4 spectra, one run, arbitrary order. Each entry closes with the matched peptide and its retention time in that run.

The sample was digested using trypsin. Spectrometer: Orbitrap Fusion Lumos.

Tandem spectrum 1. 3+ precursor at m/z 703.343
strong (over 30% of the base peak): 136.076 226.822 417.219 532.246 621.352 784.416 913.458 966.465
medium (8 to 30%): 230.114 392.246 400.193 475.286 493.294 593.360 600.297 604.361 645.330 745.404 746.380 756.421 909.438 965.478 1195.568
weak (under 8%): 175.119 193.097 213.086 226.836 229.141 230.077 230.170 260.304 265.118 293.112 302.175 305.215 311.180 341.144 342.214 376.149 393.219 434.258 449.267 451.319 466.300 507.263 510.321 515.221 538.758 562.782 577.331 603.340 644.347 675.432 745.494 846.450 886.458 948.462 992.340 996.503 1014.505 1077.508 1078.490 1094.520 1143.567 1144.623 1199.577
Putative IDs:
  (tmtpro)-STQYETQGYTIN(deam)NAGR (confidence 99%)
Peak annotations:
175.12 y1
417.22 y4
532.25 y5
645.33 y6
746.38 y7
909.44 y8
966.47 y9
1094.52 y10
1195.57 y11
392.25 b1
493.29 b2
621.35 b3
784.42 b4
913.46 b5
1014.51 b6
1199.58 b8
400.19 y4-NH3
515.22 y5-NH3
538.76 y10-H2O++
475.29 b2-H2O
603.34 b3-H2O
996.50 b6-H2O
593.36 a3
756.42 a4
230.08 int. N(deam)N
230.11 int. TQ
265.12 int. YT
293.11 int. YE
136.08 imm(Y)
305.22 whole tag
tR = 46.4 min

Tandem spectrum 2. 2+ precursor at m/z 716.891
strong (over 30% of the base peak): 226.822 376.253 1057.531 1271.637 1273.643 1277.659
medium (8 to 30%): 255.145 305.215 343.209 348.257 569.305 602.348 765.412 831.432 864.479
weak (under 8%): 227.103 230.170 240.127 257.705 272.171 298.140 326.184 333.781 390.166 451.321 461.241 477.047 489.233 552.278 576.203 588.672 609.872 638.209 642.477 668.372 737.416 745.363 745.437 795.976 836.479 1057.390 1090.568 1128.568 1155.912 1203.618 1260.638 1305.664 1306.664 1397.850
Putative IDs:
  (tmtpro)-APEYVPEAPR (confidence 99%)
Peak annotations:
272.17 y2
343.21 y3
569.31 y5
668.37 y6
831.43 y7
1057.53 y9
376.25 b1
602.35 b3
765.41 b4
864.48 b5
1090.57 b7
255.15 y2-NH3
326.18 y3-NH3
552.28 y5-NH3
348.26 a1
737.42 a4
836.48 a5
227.10 int. PE
298.14 int. PEA
390.17 int. PEY
489.23 int. PEYV
305.22 whole tag
tR = 50.8 min

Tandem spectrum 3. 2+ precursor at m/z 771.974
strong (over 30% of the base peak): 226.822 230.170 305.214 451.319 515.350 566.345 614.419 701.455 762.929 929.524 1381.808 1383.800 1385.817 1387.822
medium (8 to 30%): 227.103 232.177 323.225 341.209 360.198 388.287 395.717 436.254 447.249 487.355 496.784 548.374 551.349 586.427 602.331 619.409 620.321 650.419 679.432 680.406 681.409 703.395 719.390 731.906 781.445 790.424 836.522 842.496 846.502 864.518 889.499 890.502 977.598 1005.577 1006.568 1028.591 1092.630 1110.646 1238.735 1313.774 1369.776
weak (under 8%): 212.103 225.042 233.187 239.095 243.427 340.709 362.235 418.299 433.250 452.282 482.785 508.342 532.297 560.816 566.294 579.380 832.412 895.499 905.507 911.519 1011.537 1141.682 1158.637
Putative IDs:
  (tmtpro)-PLVSYIDK(tmtpro) (confidence 99%)
Peak annotations:
451.32 y1
566.35 y2
679.43 y3
842.50 y4
929.52 y5
1028.59 y6
1141.68 y7
515.35 b2
614.42 b3
701.46 b4
864.52 b5
977.60 b6
1092.63 b7
911.52 y5-H2O
846.50 b5-H2O
487.36 a2
586.43 a3
836.52 a5
305.21 whole tag
tR = 75.0 min

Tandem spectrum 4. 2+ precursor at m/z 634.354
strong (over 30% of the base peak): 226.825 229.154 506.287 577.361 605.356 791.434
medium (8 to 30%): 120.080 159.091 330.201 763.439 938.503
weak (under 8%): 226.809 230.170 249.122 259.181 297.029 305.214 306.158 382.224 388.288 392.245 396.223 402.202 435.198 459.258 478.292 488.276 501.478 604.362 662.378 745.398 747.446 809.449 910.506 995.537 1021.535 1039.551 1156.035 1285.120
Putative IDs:
  (tmtpro)-SNVWFTPL (confidence 99%)
Peak annotations:
229.15 y2
330.20 y3
392.25 b1
506.29 b2
605.36 b3
791.43 b4
938.50 b5
1039.55 b6
459.26 y4-H2O
488.28 b2-H2O
1021.54 b6-H2O
478.29 a2
577.36 a3
763.44 a4
910.51 a5
249.12 int. FT
435.20 int. WFT
120.08 imm(F)
159.09 imm(W)
305.21 whole tag
tR = 89.5 min